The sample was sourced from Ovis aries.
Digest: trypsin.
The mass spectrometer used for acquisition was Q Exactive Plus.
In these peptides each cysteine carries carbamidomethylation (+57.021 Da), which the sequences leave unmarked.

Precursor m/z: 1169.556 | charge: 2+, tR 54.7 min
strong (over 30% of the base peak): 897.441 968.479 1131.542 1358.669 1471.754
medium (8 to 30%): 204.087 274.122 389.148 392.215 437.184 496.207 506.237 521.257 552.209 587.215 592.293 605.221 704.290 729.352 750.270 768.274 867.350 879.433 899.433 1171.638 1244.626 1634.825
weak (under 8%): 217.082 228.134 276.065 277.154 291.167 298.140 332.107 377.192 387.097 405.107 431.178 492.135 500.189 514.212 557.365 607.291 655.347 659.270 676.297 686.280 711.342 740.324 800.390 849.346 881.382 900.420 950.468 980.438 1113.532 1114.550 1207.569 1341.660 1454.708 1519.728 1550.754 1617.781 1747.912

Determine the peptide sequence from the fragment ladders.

A precursor at m/z 1169.556 with charge 2+ means a neutral mass of 2337.097 Da.

y series, read from the C-terminus, beginning at water plus a proton (19.018):
y? 291.167: +272.149 = an unresolved gap
y? 392.215: +101.048 = T
y? 521.257: +129.042 = E
y? 592.293: +71.036 = A
y? 729.352: +137.059 = H
y? 800.390: +71.038 = A
y? 897.441: +97.051 = P
y? 968.479: +71.038 = A
y? 1131.542: +163.063 = Y
y? 1244.626: +113.084 = L/I
y? 1358.669: +114.043 = N
y? 1471.754: +113.085 = L/I
y? 1634.825: +163.071 = Y
y? 1747.912: +113.087 = L/I
From the end of the y ladder to the whole peptide (MH+): 590.19 = an unresolved gap

b series read N-terminus first; origin at a proton (1.007):
b? 431.178: +430.171 = an unresolved gap
b? 704.290: +273.112 = possibly C(+57.02) + L/I, or S + W (order not shown)
b? 867.350: +163.060 = Y
b? 980.438: +113.088 = L/I
b? 1207.569: +227.131 = possibly A + R, or L/I + N, or Q + V (order not shown)

b 431.178 plus y 1747.912 differs from the neutral mass plus two protons by 160.02 = C(+57.02)

Partial sequence: [430.171 Da]CLYLNLYAPAHAET[272.149 Da]. Leu and Ile weigh the same, so both are written L.

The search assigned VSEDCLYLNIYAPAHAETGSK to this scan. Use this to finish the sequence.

VSED accounts for the 430.171 gap (calc. 430.170).
GSK accounts for the 272.149 gap (calc. 272.148).
Whole peptide: calculated 2337.095 Da, measured 2337.097.

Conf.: high, 99%
Matched peaks: y3 at 291.167 | y4 at 392.215 | y5 at 521.257 | y6 at 592.293 | y7 at 729.352 | y8 at 800.390 | y9 at 897.441 | y10 at 968.479 | y11 at 1131.542 | y12 at 1244.626 | y13 at 1358.669 | y14 at 1471.754 | y15 at 1634.825 | y16 at 1747.912 | b4 at 431.178 | b6 at 704.290 | b7 at 867.350 | b8 at 980.438 | b10 at 1207.569 | y7-H2O at 711.342 | y9-H2O at 879.433 | y10-H2O at 950.468 | y11-H2O at 1113.532 | y15-NH3 at 1617.781 | b3-H2O at 298.140 | b6-H2O at 686.280 | b7-H2O at 849.346 | b16-H2O^2+ at 900.420 | a6 at 676.297 | SE internal at 217.082 | LN internal at 228.134 | CL internal at 274.122 | DC internal at 276.065 | LY internal at 277.154 | SED internal at 332.107 | APAH internal at 377.192 | EDC-H2O internal at 387.097 | DCL internal at 389.148 | EDC internal at 405.107 | CLY internal at 437.184 | PAHAE internal at 506.237 | DCLY internal at 552.209